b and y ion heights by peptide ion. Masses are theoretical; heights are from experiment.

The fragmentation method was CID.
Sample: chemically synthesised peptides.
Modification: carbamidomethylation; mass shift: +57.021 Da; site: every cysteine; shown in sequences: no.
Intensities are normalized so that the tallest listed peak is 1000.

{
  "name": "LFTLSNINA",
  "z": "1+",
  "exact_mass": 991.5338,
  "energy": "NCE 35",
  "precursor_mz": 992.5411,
  "moz": [789.451, 903.493, 732.389, 676.366, 631.341, 518.257, 562.324, 431.225, 475.292, 317.182, 879.457, 362.207],
  "intensity": [1000, 669, 162, 140, 130, 69, 60, 43, 26, 18, 12, 10],
  "label": ["b7", "b8", "y7", "b6", "y6", "y5", "b5", "y4", "b4", "y3", "y8", "b3"]
}

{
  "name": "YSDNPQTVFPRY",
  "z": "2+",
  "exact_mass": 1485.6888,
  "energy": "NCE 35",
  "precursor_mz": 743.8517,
  "moz": [582.303, 435.235, 1007.531, 905.400, 681.372, 782.420, 1052.468, 480.173, 504.269, 705.284, 653.315, 561.291, 1121.574, 910.478, 1236.601, 338.182, 806.332, 662.320, 251.103, 366.130, 577.225, 1149.521, 1323.633, 618.804, 1305.622],
  "intensity": [1000, 386, 295, 243, 137, 131, 103, 90, 60, 46, 34, 33, 33, 31, 27, 25, 22, 19, 17, 17, 17, 7, 5, 4, 1],
  "label": ["y4", "y3", "y8", "b8", "y5", "y6", "b9", "b4", "y8++", "b6", "b11++", "y9++", "y9", "y7", "y10", "y2", "b7", "y11++", "b2", "b3", "b5", "b10", "y11", "y10++", "b11"]
}

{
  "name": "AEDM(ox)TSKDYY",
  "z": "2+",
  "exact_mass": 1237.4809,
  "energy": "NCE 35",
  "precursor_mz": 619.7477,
  "moz": [529.211, 519.708, 1057.414, 588.266, 1038.408, 894.351, 584.229, 201.087, 182.081, 779.324, 345.145, 463.149, 675.298, 776.346, 564.197, 651.229, 316.114, 447.679, 923.382, 460.171, 390.166, 462.194, 338.153],
  "intensity": [1000, 865, 276, 207, 188, 102, 93, 87, 69, 53, 45, 38, 34, 31, 26, 23, 19, 19, 17, 16, 10, 9, 6],
  "label": ["b9++", "y8++", "b9", "y4", "y8", "b8", "y9++", "b2", "y1", "b7", "y2", "b4", "y5", "y6", "b5", "b6", "b3", "b8++", "y7", "y3", "b7++", "y7++", "y5++"]
}

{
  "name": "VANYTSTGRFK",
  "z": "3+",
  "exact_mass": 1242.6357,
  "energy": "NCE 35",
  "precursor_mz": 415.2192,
  "moz": [537.272, 572.791, 171.113, 480.251, 398.719, 285.156, 348.195, 796.431, 695.383, 507.304, 448.219, 608.352, 304.679, 294.181, 549.267, 549.272, 475.738, 254.156, 147.113, 450.282, 636.299, 737.346, 959.495],
  "intensity": [1000, 290, 65, 52, 35, 9, 7, 6, 5, 5, 4, 3, 3, 3, 2, 2, 1, 1, 1, 1, 1, 1, 1],
  "label": ["y9++", "y10++", "b2", "y8++", "y7++", "b3", "y6++", "y7", "y6", "y4", "b4", "y5", "y5++", "y2", "b5", "b10++", "b9++", "y4++", "y1", "y3", "b6", "b7", "y8"]
}

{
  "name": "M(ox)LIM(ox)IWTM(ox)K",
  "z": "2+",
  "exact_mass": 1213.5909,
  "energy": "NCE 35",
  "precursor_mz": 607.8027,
  "moz": [841.395, 954.479, 581.275, 374.211, 395.196, 694.359, 521.246, 261.127, 634.330, 820.410, 477.743, 294.148, 1068.493, 921.457, 534.285, 1067.563, 421.201, 291.141],
  "intensity": [1000, 695, 661, 555, 446, 378, 323, 293, 264, 253, 169, 116, 81, 70, 54, 52, 13, 4],
  "label": ["y6", "y7", "y4", "b3", "y3", "y5", "b4", "b2", "b5", "b6", "y7++", "y2", "b8", "b7", "y8++", "y8", "y6++", "y4++"]
}

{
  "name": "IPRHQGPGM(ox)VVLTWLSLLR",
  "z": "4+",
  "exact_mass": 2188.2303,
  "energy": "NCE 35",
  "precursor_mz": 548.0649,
  "moz": [488.319, 794.924, 701.885, 702.408, 530.285, 601.403, 651.361, 596.991, 401.287, 594.819, 787.482, 288.203, 468.259, 396.882, 434.576, 786.437, 567.980, 394.245, 301.205, 634.685, 501.311, 444.769, 851.466, 495.751, 1001.614, 888.530, 504.304, 244.663, 175.119, 673.897, 894.983, 201.147, 843.458, 843.474, 779.445, 660.372, 330.836, 345.196, 689.384, 363.859, 750.934, 230.466, 367.245, 600.379, 211.144, 211.459, 632.363, 281.824, 316.685, 262.817, 608.338, 184.126, 990.494, 1100.683, 1089.562],
  "intensity": [1000, 822, 427, 427, 419, 296, 237, 232, 223, 221, 188, 185, 142, 139, 135, 135, 121, 112, 102, 96, 89, 85, 72, 62, 50, 43, 39, 38, 30, 27, 26, 18, 16, 16, 15, 15, 14, 9, 9, 7, 7, 7, 6, 6, 6, 6, 6, 4, 4, 3, 2, 2, 2, 1, 1],
  "label": ["y4", "b14++", "b13++", "y12++", "b14+++", "y5", "b12++", "b16+++", "y3", "b11++", "y6", "y2", "b13+++", "b11+++", "b12+++", "b7", "b15+++", "y6++", "y5++", "b17+++", "y8++", "y7++", "b15++", "b9++", "y8", "y7", "b4", "y4++", "y1", "y11++", "b16++", "y3++", "b8", "y15++", "y14++", "y17+++", "b9+++", "b6++", "b6", "b10+++", "y13++", "b6+++", "b3", "y10++", "b2", "b5+++", "b5", "b8+++", "b5++", "b7+++", "y16+++", "b3++", "b9", "y9", "b10"]
}

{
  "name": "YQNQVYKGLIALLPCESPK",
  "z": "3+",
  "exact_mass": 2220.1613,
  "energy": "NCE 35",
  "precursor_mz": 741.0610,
  "moz": [717.324, 696.388, 639.846, 830.408, 752.930, 943.492, 604.327, 1014.529, 989.509, 965.527, 713.410, 633.299, 796.362, 534.231, 945.993, 359.165, 1094.563, 924.457, 1207.647, 620.271, 981.479, 844.476, 292.129, 1278.684, 1127.613, 1391.768, 564.310, 547.785, 415.707, 1038.035, 507.768, 649.363, 1504.852, 794.942, 331.198, 472.250, 244.166, 801.456, 881.471, 406.172, 460.240, 1029.556, 491.243, 1240.697, 1425.813, 1297.718],
  "intensity": [1000, 698, 377, 332, 222, 179, 154, 112, 104, 73, 71, 63, 54, 53, 51, 44, 38, 32, 31, 30, 30, 28, 27, 26, 26, 24, 24, 22, 22, 20, 19, 19, 18, 17, 15, 15, 12, 11, 10, 10, 8, 8, 3, 3, 2, 1],
  "label": ["y6", "b12++", "b11++", "y7", "b13++", "y8", "b10++", "y9", "b17++", "y17++", "y13++", "b5", "b6", "b4", "b16++", "y6++", "b9", "b7", "b10", "y5", "b8", "y15++", "b2", "b11", "y10", "b12", "y10++", "b9++", "y7++", "b18++", "y9++", "y12++", "b13", "y14++", "y3", "y8++", "y2", "b14++", "b15++", "b3", "y4", "y18++", "b8++", "y11", "y13", "y12"]
}